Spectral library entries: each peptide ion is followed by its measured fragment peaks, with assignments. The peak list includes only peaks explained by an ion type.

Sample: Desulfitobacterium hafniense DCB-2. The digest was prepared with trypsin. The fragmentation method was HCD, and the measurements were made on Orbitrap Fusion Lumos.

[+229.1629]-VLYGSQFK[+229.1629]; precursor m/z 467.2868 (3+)
101.072 6 Q immonium
117.067 2 int. GS-CO
120.082 26 F immonium
136.077 51 Y immonium
145.062 3 int. GS
198.089 2 int. SQ-H2O
216.100 4 int. SQ
221.094 1 int. YG
230.172 44 tag ion
262.178 2 y2++
301.247 22 a1+
329.242 62 b1+
359.253 2 y1-NH3+
376.280 85 y1+
414.332 9 a2+
442.327 100 b2+
523.350 63 y2+
577.397 8 a3+
605.392 29 b3+
634.383 20 y3-NH3+
651.410 4 y3+
662.414 31 b4+
721.452 6 a5+
731.437 9 b5-H2O+
749.449 6 b5+
849.512 1 a6+
877.508 2 b6+
ID confidence: 99%

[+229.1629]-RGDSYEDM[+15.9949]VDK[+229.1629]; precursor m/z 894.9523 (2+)
230.172 29 tag ion
376.279 42 y1+
386.274 9 b1+
491.307 8 y2+
526.750 3 b7++
541.298 9 b3-NH3+
558.324 20 b3+
590.376 4 y3+
673.414 20 y4-CH4SO+
788.441 5 y5-CH4SO+
791.394 2 b5-NH3+
862.953 100 parent-CH4SO++
885.943 3 parent-H2O++
909.470 6 a6+
920.441 3 b6-NH3+
937.465 9 b6+
1024.497 12 a7+
1034.482 2 b7-H2O+
1035.464 11 b7-NH3+
1052.493 53 b7+
1135.530 4 b8-CH4SO+
1167.582 12 y8-CH4SO+
1234.602 3 b9-CH4SO+
1339.631 6 y10-CH4SO+
1349.626 35 b10-CH4SO+
1413.624 3 b10+
ID confidence: 99%

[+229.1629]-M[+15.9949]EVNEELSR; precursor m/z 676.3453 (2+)
102.056 2 E immonium
158.094 4 y1-NH3+
175.120 10 y1+
230.172 10 tag ion
245.127 5 y2-NH3+
262.153 2 y2+
358.212 2 y3-NH3+
375.238 7 y3+
442.254 7 b2-CH4SO+
504.282 6 y4+
506.253 2 b2+
541.323 4 b3-CH4SO+
587.312 2 b3-H2O+
605.322 1 b3+
633.325 1 y5+
644.346 100 parent-CH4SO++
655.367 7 b4-CH4SO+
719.366 1 b4+
730.343 2 y6-NH3+
747.369 4 y6+
784.410 11 b5-CH4SO+
846.438 7 y7+
848.409 2 b5+
913.454 17 b6-CH4SO+
957.470 2 y8-H2O+
975.481 9 y8+
977.452 3 b6+
1026.538 4 b7-CH4SO+
ID confidence: 99%

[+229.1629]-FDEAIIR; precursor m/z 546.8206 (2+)
112.088 3 R-NH3 immonium
120.082 5 F immonium
157.110 2 y1-H2O+
158.094 12 y1-NH3+
175.121 69 y1+
199.183 4 int. II-CO
201.089 4 int. EA
227.178 2 int. II
230.173 32 tag ion
245.079 7 int. DE
271.179 20 y2-NH3+
288.206 7 y2+
314.174 3 int. EAI
316.117 12 int. DEA
349.248 6 a1+
377.243 8 b1+
384.265 3 y3-NH3+
401.291 3 y3+
429.203 4 int. DEAI
472.329 26 y4+
492.271 41 b2+
537.817 2 parent-H2O++
583.362 3 y5-H2O+
593.320 11 a3+
601.373 47 y5+
621.315 60 b3+
664.358 17 a4+
692.352 100 b4+
699.374 3 y6-NH3+
716.401 14 y6+
777.443 13 a5+
805.438 43 b5+
918.527 3 b6+
ID confidence: 99%